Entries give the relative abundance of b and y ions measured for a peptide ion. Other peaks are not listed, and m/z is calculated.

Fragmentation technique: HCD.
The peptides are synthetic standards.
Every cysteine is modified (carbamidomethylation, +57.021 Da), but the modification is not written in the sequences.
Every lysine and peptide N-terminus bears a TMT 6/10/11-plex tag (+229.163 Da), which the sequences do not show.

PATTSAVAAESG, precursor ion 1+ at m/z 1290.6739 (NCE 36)
398.260;0.450 "b2", 499.308;0.440 "b3", 600.355;0.290 "b4", 687.387;0.760 "b5", 758.425;1.000 "b6",
857.493;0.750 "b7", 928.530;0.610 "b8", 999.567;0.170 "b9"

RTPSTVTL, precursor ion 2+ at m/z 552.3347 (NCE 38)
132.102;0.250 "y1", 233.150;1.000 "y2", 336.206;0.130 "b4^2", 386.271;0.090 "b1", 386.729;0.760 "b5^2",
436.264;0.760 "b6^2", 486.787;0.770 "b7^2", 671.404;0.060 "b4", 718.398;0.030 "y7", 772.451;0.370 "b5",
871.520;0.320 "b6", 972.568;0.110 "b7"

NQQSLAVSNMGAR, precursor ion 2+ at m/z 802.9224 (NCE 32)
175.119;1.000 "y1", 303.178;0.182 "y3", 344.213;0.545 "b1", 434.218;0.091 "y4", 472.272;0.364 "b2",
600.330;0.364 "b3", 635.293;0.273 "y6", 687.362;0.273 "b4", 734.361;0.273 "y7", 800.446;0.364 "b5",
805.398;0.273 "y8", 871.484;0.636 "b6", 918.483;0.182 "y9", 970.552;0.545 "b7", 1005.515;0.455 "y10",
1057.584;0.182 "b8", 1133.573;0.364 "y11", 1171.627;0.091 "b9", 1261.632;0.455 "y12", 1359.689;0.091 "b11"

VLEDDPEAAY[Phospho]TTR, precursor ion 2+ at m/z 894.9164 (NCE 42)
175.119;0.510 "y1", 276.167;0.200 "y2", 329.239;1.000 "b1", 377.214;0.110 "y3", 442.323;0.340 "b2",
571.365;0.190 "b3", 620.244;0.050 "y4", 674.259;0.020 "y11^2", 686.392;0.350 "b4", 691.281;0.070 "y5",
762.318;0.270 "y6", 801.419;0.830 "b5", 898.472;0.020 "b6", 988.414;0.860 "y8", 1027.515;0.100 "b7",
1098.552;0.060 "b8", 1103.441;0.050 "y9", 1169.589;0.030 "b9", 1218.467;0.010 "y10", 1460.594;0.010 "y12"

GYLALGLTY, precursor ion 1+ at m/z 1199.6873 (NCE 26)
287.192;0.020 "b1", 450.255;0.140 "b2", 563.339;0.350 "b3", 566.318;0.010 "y5", 634.376;0.660 "b4",
747.460;0.850 "b5", 750.440;0.010 "y7", 804.482;0.600 "b6", 913.503;0.010 "y8", 917.566;1.000 "b7",
1018.613;0.700 "b8"

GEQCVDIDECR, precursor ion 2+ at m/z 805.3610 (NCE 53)
175.119;1.000 "y1", 287.192;0.570 "b1", 335.150;0.910 "y2", 416.234;0.790 "b2", 464.192;0.380 "y3",
544.293;0.430 "b3", 579.219;0.040 "y4", 692.303;0.090 "y5", 704.323;0.190 "b4", 803.392;0.020 "b5",
918.419;0.120 "b6"

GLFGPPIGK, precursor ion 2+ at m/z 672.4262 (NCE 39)
287.192;0.630 "b1", 322.221;0.060 "y4^2", 370.747;0.210 "y5^2", 376.276;0.280 "y1", 400.276;1.000 "b2",
433.297;0.730 "y2", 546.381;0.090 "y3", 547.344;0.680 "b3", 604.366;0.910 "b4", 643.434;0.450 "y4",
701.418;0.120 "b5", 740.487;0.820 "y5", 797.508;0.620 "y6", 911.555;0.120 "b7", 944.577;0.260 "y7",
968.577;0.040 "b8", 1057.661;0.040 "y8"

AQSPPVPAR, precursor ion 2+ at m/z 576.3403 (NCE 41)
175.119;0.760 "y1", 246.156;0.030 "y2", 301.207;0.420 "b1", 318.695;0.030 "y6^2", 343.209;0.310 "y3",
429.266;0.520 "b2", 442.277;0.020 "y4", 516.298;1.000 "b3", 539.330;0.120 "y5", 613.351;0.080 "b4",
636.383;0.560 "y6", 710.403;0.050 "b5", 723.415;0.240 "y7", 809.472;0.360 "b6", 851.473;0.190 "y8",
906.525;0.010 "b7"

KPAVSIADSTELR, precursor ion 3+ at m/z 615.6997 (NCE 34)
175.119;0.310 "y1", 288.203;0.870 "y2", 294.218;0.580 "b1^2", 378.263;0.380 "b3^2", 427.797;0.460 "b4^2",
471.313;0.630 "b5^2", 527.855;0.480 "b6^2", 563.373;0.300 "b7^2", 587.428;0.320 "b1", 605.325;0.680 "y5",
620.887;1.000 "b8^2", 629.836;0.050 "y12^2", 664.403;0.200 "b9^2", 714.927;0.160 "b10^2", 720.352;0.170 "y6",
755.518;0.040 "b3", 779.448;0.630 "b11^2", 791.389;0.390 "y7", 835.990;0.080 "b12^2", 854.586;0.050 "b4",
904.473;0.120 "y8", 941.618;0.050 "b5", 991.505;0.340 "y9", 1090.574;0.090 "y10", 1258.664;0.370 "y12"

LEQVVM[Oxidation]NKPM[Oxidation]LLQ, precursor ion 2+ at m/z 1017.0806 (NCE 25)
617.333;0.250 "y5", 699.424;0.250 "b4", 708.918;0.500 "b8^2", 798.492;0.250 "b5", 887.504;0.500 "b11^2",
944.046;1.000 "b12^2"

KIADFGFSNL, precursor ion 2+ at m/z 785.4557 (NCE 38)
132.102;0.017 "y1", 246.145;0.119 "y2", 333.177;0.034 "y3", 517.326;0.271 "b5^2", 545.837;1.000 "b6^2",
587.428;0.220 "b1", 619.371;0.475 "b7^2", 662.887;0.322 "b8^2", 700.512;0.085 "b2", 719.908;0.271 "b9^2",
771.549;0.068 "b3", 886.576;0.220 "b4", 1033.645;0.051 "b5", 1090.666;0.136 "b6", 1237.734;0.051 "b7",
1324.767;0.017 "b8"

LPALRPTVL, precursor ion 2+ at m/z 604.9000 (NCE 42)
132.102;0.020 "y1", 231.170;0.150 "y2", 332.218;0.020 "y3", 343.254;0.820 "b1", 390.768;0.200 "b5^2",
429.271;0.120 "y4", 439.295;0.050 "b6^2", 440.307;0.030 "b2", 489.819;0.050 "b7^2", 511.344;0.370 "b3",
539.353;0.030 "b8^2", 585.372;0.060 "y5", 624.428;0.170 "b4", 698.456;0.040 "y6", 769.493;0.060 "y7",
866.546;1.000 "y8"

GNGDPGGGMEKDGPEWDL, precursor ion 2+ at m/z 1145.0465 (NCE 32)
287.192;0.020 "b1", 401.235;0.040 "b2", 458.256;0.020 "b3", 573.283;1.000 "b4", 716.325;0.030 "y6",
727.357;0.020 "b6", 729.874;0.050 "b11^2", 784.379;0.020 "b7", 787.388;0.550 "b12^2", 815.898;0.060 "b13^2",
858.909;0.020 "y14^2", 928.946;0.150 "b15^2", 972.441;0.010 "b9", 1021.986;0.060 "b16^2", 1079.499;0.210 "b17^2",
1101.483;0.030 "b10", 1188.610;0.040 "y8", 1573.768;0.020 "b12", 1716.810;0.100 "y14"